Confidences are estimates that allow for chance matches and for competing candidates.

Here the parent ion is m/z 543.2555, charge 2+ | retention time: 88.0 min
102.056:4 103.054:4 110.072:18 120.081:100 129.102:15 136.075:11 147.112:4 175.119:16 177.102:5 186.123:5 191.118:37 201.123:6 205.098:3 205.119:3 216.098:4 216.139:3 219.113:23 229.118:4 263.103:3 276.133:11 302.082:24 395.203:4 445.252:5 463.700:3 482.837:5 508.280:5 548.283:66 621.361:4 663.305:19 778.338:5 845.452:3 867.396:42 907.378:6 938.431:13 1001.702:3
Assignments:
175.119 → y1 +R
548.283 → y4 +PFE
663.305 → y5 +D
867.396 → y7 +GF
938.431 → y8 +A
219.113 → b2 +FA
276.133 → b3 +G
191.118 → a2
177.102 → internal GF-CO
205.098 → internal GF
263.103 → internal FD
102.056 → Imm-E
120.081 → Imm-F
Peptide call: FAGFDPFER (secure, 99%)
Modifications: none
Elemental formula: C52H68N12O14
Calculated mass: 1084.4978 Da
Error: -1.2 ppm
Intensity explained: 70%
Stretches of unproven order: P6-E8
Probably co-isolated: DIRYDDEVITM(ox)LK, charge 3, m/z 542.94; its peaks: y1 147.112, b2 229.118, y4 508.280, y5 621.361, b6 778.338, b7 907.378

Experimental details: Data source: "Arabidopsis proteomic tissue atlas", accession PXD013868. The sample material stems from Arabidopsis thaliana. Proteins were cut into peptides with trypsin. Acquired on Q Exactive HF with HCD.